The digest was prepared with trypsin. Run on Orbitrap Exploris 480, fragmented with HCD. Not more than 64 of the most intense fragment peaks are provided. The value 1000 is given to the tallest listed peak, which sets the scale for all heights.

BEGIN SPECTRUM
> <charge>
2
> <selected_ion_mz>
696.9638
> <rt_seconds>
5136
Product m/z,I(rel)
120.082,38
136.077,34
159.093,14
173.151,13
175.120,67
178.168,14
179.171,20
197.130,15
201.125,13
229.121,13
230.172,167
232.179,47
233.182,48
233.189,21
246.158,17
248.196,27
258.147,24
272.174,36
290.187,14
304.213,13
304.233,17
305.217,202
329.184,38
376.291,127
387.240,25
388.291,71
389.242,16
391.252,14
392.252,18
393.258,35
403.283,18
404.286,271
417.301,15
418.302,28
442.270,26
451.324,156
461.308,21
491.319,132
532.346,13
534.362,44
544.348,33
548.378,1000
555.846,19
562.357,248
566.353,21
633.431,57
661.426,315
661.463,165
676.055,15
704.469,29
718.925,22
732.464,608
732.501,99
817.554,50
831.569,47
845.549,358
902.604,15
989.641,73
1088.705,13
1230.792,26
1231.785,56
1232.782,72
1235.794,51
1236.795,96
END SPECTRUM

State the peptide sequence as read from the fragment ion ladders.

For the precursor at m/z 696.9638 in charge state 2+, the neutral mass is 1391.913 Da.

y ladder as read from the C-terminus, with water plus a proton (19.018) as the base:
y1 451.324: +432.306 = K(+304.21)
y2 548.378: +97.054 = P
y3 661.463: +113.085 = L/I
y4 732.501: +71.038 = A
y5 831.569: +99.068 = V
y6 902.604: +71.035 = A
y7 989.641: +87.037 = S
Interval from the last y ion to the full peptide (MH+): 403.28 = V with the terminal +304.21

Beginning at a proton (1.007), read the b ions from the N-terminus:
b1 404.286: +403.279 = V with the terminal +304.21
b2 491.319: +87.033 = S
b3 562.357: +71.038 = A
b4 661.426: +99.069 = V
b5 732.464: +71.038 = A
b6 845.549: +113.085 = L/I
MH+ less water exceeds the last b ion by 529.36, corresponding to a gap, perhaps K(+304.21) + P

Peptide: (+304.21)-VSAVALPK(+304.21) | calculated mass: 1391.900 Da. Telling L from I takes more than these masses.

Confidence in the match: 99%
Labelled peaks:
int(SAV): 258.147
intact tag: 305.217
int(SAVA): 329.184
a1: 376.291
b1: 404.286
y1: 451.324
b2: 491.319
a3: 534.362
b3-H2O: 544.348
y2: 548.378
b3: 562.357
a4: 633.431
b4: 661.426
y3: 661.463
a5: 704.469
b5: 732.464
y4: 732.501
a6: 817.554
y5: 831.569
b6: 845.549
y6: 902.604
y7: 989.641